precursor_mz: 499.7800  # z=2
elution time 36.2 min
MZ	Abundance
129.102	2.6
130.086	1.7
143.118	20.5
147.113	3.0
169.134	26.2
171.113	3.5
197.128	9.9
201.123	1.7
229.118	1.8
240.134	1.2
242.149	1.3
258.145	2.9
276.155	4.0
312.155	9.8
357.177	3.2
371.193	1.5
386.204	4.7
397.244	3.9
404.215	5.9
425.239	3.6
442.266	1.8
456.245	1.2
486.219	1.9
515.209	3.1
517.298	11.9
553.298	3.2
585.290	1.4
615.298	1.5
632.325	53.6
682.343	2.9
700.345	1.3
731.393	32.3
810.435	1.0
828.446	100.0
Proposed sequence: GIPVDIQEK (0.99)
PTMs: none | Molecular formula: C44H75N11O15 | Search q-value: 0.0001 | Observed mass: 997.545 Da
Marked peaks: y1 = 147.11, y2 = 276.16, y3 = 404.22, y4 = 517.30, y5 = 632.33, y6 = 731.39, y7 = 828.45, b2 = 171.11, y1-H2O = 129.10, y1-NH3 = 130.09, y2-H2O = 258.15, y3-H2O = 386.20, y5-NH3 = 615.30, y7-H2O = 810.44, a2 = 143.12, int PV-CO = 169.13, int PV = 197.13, int DI-CO = 201.12, int DI = 229.12, int IQ = 242.15, int PVD = 312.16, int DIQ = 357.18, int IQE = 371.19, int IPVD = 425.24, int VDIQ = 456.25, int DIQE = 486.22, int PVDIQ = 553.30, int PVDIQE = 682.34

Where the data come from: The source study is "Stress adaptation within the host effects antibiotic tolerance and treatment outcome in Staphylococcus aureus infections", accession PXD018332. Sample species: Staphylococcus aureus. Sample details: extract: insoluble protein fraction, trypsin digest. Digestion was done with trypsin. Recorded on Q Exactive.